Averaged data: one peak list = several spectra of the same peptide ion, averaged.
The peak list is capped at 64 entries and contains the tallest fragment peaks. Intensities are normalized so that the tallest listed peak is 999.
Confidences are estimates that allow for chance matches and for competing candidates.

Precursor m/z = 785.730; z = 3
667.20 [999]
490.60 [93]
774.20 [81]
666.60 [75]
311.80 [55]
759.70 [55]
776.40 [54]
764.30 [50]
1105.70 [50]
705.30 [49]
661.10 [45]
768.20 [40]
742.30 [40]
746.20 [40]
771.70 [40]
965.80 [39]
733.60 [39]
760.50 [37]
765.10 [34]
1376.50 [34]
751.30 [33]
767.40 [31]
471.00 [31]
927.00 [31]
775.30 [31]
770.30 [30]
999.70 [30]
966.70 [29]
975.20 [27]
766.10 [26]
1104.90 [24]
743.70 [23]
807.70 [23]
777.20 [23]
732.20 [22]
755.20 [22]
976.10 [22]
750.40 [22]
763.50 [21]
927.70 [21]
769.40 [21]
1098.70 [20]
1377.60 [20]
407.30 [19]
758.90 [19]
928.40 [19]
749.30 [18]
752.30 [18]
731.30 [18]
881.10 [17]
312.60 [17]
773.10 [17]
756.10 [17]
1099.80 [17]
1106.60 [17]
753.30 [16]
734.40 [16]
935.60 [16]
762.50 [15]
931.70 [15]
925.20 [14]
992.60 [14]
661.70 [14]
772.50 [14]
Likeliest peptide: LEDPRRPDTSFLWFTSPYK
ID confidence: highly likely, 90%
Modifications: none
Chemical formula: C110H159N27O31
Calculated mass: 2354.1695 Da
Order not shown by the fragments: L1-D3, P4-R6, P7-D8, T9-W13, F14-S16, P17-Y18
Identified fragments: 490.60 [b(8)^2]; 742.30 [y(6)]; 1376.50 [y(11)]; 767.40 [b(6)]; 999.70 [y(16)^2]; 975.20 [b(16)^2]; 1104.90 [b(18)^2]; 750.40 [b(6)-17]; 1377.60 [y(11)+i]

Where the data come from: Species of origin: Rattus norvegicus. How were the ions fragmented? By CID. Expect fragment mass errors of up to 0.5 m/z.